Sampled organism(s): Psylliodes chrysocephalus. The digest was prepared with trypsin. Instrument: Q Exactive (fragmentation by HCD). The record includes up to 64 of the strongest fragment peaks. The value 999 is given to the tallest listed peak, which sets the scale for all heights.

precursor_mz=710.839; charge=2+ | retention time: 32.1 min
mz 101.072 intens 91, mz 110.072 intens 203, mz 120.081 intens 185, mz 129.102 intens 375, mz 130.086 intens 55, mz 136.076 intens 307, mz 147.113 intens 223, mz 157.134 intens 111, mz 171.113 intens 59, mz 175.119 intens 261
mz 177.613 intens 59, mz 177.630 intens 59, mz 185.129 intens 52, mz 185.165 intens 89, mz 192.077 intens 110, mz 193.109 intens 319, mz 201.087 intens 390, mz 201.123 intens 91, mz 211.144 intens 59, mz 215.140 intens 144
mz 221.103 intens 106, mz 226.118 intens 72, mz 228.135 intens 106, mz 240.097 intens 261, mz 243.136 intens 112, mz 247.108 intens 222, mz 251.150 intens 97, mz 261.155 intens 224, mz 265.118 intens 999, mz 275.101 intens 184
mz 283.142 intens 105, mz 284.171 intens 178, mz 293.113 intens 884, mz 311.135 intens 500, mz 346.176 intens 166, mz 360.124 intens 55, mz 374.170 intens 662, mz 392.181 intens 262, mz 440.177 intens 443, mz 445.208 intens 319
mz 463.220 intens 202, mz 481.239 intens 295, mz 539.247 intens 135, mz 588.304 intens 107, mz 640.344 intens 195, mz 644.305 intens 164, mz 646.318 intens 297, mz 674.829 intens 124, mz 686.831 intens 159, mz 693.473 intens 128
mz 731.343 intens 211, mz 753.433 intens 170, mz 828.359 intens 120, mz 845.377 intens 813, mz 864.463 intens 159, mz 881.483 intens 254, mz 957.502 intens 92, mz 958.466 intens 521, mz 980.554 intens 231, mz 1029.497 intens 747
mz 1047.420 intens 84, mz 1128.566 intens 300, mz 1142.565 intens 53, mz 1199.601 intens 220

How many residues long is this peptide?
The peptide is 12 residues long.

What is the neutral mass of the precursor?
A neutral mass of 1419.663 Da follows from (m/z − 1.00728) × 2.

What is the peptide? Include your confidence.
EYVAINSYGYNK, high

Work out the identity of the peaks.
[(265.118, "a2+"), (293.113, "b2+"), (845.377, "y7+"), (1029.497, "y9+"), (374.170, "b3-H2O+"), (958.466, "y8+"), (129.102, "y1-H2O+"), (445.208, "b4-H2O+"), (136.076, "immonium Y"), (1128.566, "y10+"), (646.318, "y11++"), (481.239, "y4+"), (392.181, "b3+"), (261.155, "y2+"), (147.113, "y1+"), (463.220, "b4+"), (275.101, "b2-H2O+"), (644.305, "y5+"), (828.359, "y7-NH3+"), (157.134, "int(AI-CO)"), (228.135, "int(IN)"), (171.113, "int(VA)"), (130.086, "y1-NH3+"), (185.129, "int(AI)")]